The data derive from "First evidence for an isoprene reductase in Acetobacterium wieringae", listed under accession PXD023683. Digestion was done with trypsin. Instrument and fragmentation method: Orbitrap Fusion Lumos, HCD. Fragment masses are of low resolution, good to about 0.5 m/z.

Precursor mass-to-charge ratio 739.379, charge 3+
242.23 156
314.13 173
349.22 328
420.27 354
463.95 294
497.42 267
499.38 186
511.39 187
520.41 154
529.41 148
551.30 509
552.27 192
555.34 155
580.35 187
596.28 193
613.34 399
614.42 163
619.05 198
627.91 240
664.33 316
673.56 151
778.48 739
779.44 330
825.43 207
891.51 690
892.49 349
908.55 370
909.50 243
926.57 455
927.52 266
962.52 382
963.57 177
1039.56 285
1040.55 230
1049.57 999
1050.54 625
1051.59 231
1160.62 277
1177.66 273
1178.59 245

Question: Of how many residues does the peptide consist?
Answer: Residues: 20.

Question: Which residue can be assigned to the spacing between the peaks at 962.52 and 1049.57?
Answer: The gap is 87.05, which matches serine (S), residue mass 87.03.

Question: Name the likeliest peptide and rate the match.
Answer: IKQENPDTLQSALNIMASDK (0.99)

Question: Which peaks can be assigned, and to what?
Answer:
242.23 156 b2
314.13 173 ?
349.22 328 y3
420.27 354 y4
463.95 294 b8++
497.42 267 ?
499.38 186 b4
511.39 187 ?
520.41 154 b9++
529.41 148 ?
551.30 509 y5
552.27 192 y5 13C
555.34 155 ?
580.35 187 y11-H2O++
596.28 193 b5-NH3
613.34 399 b5
614.42 163 b5 13C
619.05 198 b11-H2O++
627.91 240 b11++
664.33 316 y6
673.56 151 ?
778.48 739 y7
779.44 330 y7 13C
825.43 207 b7
891.51 690 y8
892.49 349 y8 13C
908.55 370 b8-H2O
909.50 243 ?
926.57 455 b8
927.52 266 b8 13C
962.52 382 y9
963.57 177 y9 13C
1039.56 285 b9
1040.55 230 b9 13C
1049.57 999 y10
1050.54 625 y10 13C
1051.59 231 ?
1160.62 277 y11-NH3
1177.66 273 y11
1178.59 245 y11 13C

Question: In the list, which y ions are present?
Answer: y3, y4, y5, y6, y7, y8, y9, y10 and y11.

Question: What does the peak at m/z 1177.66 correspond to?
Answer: It is y11 at m/z 1177.66: the last 11 residues (QSALNIMASDK), charge 1+.